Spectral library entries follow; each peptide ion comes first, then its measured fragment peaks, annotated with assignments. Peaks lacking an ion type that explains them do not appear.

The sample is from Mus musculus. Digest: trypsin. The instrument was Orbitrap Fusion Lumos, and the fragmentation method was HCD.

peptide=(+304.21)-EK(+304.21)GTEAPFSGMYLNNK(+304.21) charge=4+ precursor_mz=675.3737
Ion at 104.0530, int. 10.5 "imm M"
Ion at 136.0758, int. 50.7 "imm Y"
Ion at 217.1336, int. 4.8 "int. PF-CO"
Ion at 228.1344, int. 2.3 "int. LN"
Ion at 245.1286, int. 2.8 "int. PF"
Ion at 249.1600, int. 6.9 "int. YL-CO"
Ion at 276.1018, int. 1.5 "int. SGM"
Ion at 277.1546, int. 2.5 "int. YL"
Ion at 305.2147, int. 12.2 "tag ion"
Ion at 314.1502, int. 7.6 "int. PFS-H2O"
Ion at 331.6938, int. 2.7 "y3-NH3(2+)"
Ion at 332.1604, int. 2.0 "int. PFS"
Ion at 389.1821, int. 3.3 "int. PFSG"
Ion at 433.7835, int. 1.6 "b2(2+)"
Ion at 434.2578, int. 2.1 "b1"
Ion at 451.3203, int. 28.7 "y1"
Ion at 462.2947, int. 1.4 "b3(2+)"
Ion at 503.8126, int. 1.6 "b4-H2O(2+)"
Ion at 512.8179, int. 4.7 "b4(2+)"
Ion at 520.2221, int. 1.5 "int. PFSGM"
Ion at 547.3528, int. 1.4 "y2-H2O"
Ion at 548.3369, int. 3.6 "y2-NH3"
Ion at 565.3636, int. 26.6 "y2"
Ion at 568.3331, int. 1.7 "b5-H2O(2+)"
Ion at 577.3398, int. 33.0 "b5(2+)"
Ion at 603.8529, int. 5.4 "b6-H2O(2+)"
Ion at 612.8582, int. 100.0 "b6(2+)"
Ion at 661.3863, int. 5.7 "b7(2+)"
Ion at 662.3806, int. 17.8 "y3-NH3"
Ion at 679.4067, int. 42.1 "y3"
Ion at 725.9136, int. 1.8 "b8-H2O(2+)"
Ion at 734.9191, int. 17.8 "b8(2+)"
Ion at 769.4302, int. 5.5 "b9-H2O(2+)"
Ion at 775.4646, int. 9.3 "y4-NH3"
Ion at 778.4359, int. 13.7 "b9(2+)"
Ion at 792.4937, int. 11.1 "y4"
Ion at 797.9409, int. 27.1 "b10-H2O(2+)"
Ion at 806.9461, int. 92.3 "b10(2+)"
Ion at 863.4597, int. 1.8 "b11-H2O(2+)"
Ion at 872.4661, int. 35.5 "b11(2+)"
Ion at 938.5294, int. 3.5 "y5-NH3"
Ion at 953.9979, int. 7.5 "b12(2+)"
Ion at 955.5542, int. 3.7 "y5"
Ion at 1153.6779, int. 3.5 "b5"
Ion at 1224.7102, int. 8.6 "b6"
Reliability: 0.99